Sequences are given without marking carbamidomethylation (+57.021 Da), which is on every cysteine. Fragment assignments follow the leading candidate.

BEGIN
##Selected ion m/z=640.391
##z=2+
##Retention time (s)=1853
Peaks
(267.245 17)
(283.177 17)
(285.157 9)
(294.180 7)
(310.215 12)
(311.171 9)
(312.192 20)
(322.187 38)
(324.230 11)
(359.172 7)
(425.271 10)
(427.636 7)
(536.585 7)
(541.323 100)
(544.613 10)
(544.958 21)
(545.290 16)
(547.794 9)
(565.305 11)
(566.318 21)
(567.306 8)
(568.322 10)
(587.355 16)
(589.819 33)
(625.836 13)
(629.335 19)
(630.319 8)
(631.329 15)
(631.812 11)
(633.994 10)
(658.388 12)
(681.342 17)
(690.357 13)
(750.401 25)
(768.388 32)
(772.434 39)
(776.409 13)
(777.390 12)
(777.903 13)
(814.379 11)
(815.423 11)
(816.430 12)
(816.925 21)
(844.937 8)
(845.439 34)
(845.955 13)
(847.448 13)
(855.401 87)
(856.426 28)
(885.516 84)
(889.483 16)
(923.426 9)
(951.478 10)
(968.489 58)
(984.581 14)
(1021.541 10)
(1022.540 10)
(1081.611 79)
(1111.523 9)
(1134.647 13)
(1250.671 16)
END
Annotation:
- 587.355: y5
- 658.388: y6 +A
- 772.434: y7 +N
- 885.516: y8 +L
- 984.581: y9 +V
- 541.323: y10^2 +P
- 310.215: internal PVL
Assignment: VVPVLNAAELVR, probability 99%
Modifications: none
Elemental formula: C58H102N16O16
Theoretical neutral mass: 1278.7660 Da
Bonds covered: 6 of 11
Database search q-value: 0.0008
Taxon: Myxococcus xanthus
Residues the ladder does not order: A8-R12
Likely co-fragmented peptide: TPLLSSDFIMR (2+, m/z 640.34): b3 312.192, y5 681.342, y7 855.401, y8 968.489

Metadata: The sample originates from Myxococcus xanthus DK 1622. Enzyme used for proteolysis: trypsin. For these measurements the instrument was Orbitrap Exploris 480 and fragmentation was done by HCD.